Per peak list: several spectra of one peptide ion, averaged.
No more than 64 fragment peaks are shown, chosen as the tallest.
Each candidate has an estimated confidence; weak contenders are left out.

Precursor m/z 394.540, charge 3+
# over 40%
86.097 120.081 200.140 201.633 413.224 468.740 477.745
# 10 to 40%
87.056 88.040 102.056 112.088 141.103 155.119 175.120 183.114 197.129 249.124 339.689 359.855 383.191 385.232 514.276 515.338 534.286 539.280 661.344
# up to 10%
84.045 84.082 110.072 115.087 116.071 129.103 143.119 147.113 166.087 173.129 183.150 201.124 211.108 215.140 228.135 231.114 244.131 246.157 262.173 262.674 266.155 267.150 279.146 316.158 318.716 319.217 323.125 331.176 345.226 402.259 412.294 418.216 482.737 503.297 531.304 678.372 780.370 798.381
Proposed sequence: NIEFFEARR (confidence 99%)
PTMs: none
Share of listed intensity explained: 65%
Bond coverage: 7 of 8
Stretches of unproven order: A7-R8
Explained peaks:
175.120  y1
402.259  y3
201.633  y3++
531.304  y4
266.155  y4++
678.372  y5
339.689  y5++
413.224  y6++
477.745  y7++
534.286  y8++
228.135  b2
385.232  y3-NH3
514.276  y4-NH3
661.344  y5-NH3
331.176  y5-NH3++
468.740  y7-H2O++
211.108  b2-NH3
87.056  a1
200.140  a2
84.045  Imm-E-H2O
86.097  Imm-L/I
102.056  Imm-E
112.088  Imm-R-NH3
120.081  Imm-F

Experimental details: The origin of the sample is Escherichia coli. Note that fragmentation was by HCD.